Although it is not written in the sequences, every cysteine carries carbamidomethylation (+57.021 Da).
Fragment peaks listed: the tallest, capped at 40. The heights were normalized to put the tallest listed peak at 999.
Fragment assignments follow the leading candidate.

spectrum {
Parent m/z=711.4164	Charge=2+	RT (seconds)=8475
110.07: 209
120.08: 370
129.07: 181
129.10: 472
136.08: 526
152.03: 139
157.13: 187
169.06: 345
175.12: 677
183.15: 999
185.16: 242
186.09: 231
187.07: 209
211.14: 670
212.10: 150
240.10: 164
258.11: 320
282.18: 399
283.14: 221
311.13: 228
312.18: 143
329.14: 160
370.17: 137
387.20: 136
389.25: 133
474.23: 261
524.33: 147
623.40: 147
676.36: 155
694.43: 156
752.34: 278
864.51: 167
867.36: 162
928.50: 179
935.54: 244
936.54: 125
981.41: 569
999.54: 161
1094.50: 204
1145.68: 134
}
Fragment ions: {"y1+ +R": 175.12, "y2+ +H": 312.18, "y4+ +LV": 524.33, "y5+ +V": 623.40, "y6+ +A": 694.43, "y8+ +SM[Oxidation]": 928.50, "y9+ +A": 999.54, "y8-CH4SO+": 864.51, "y9-CH4SO+": 935.54, "y11-CH4SO+": 1145.68, "a2+": 185.16, "Imm-H": 110.07}
Call: VLPLASM[Oxidation]AVLVHR
Match probability: 99%
Formula: C64H112N18O16S
Monoisotopic mass: 1420.8224 Da
Precursor error: -2.9 ppm
Cleavages seen: 7 of 12
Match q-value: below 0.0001
Species: Bordetella bronchiseptica
Observed mass: 1420.818 Da
Further peaks fit a co-eluting peptide: EGAAINDFMSPDR/2 at m/z 711.82, with b2+ 187.07, b3+ 258.11, b4+ 329.14, y3+ 387.20, y4+ 474.23, y6+ 752.34, y8+ 981.41

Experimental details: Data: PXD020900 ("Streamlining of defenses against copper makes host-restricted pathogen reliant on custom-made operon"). The material is from Bordetella bronchiseptica. Sample conditions: material: cells; medium: Stainer-Scholte medium. The digest was prepared with trypsin. The peptides were measured on Q Exactive.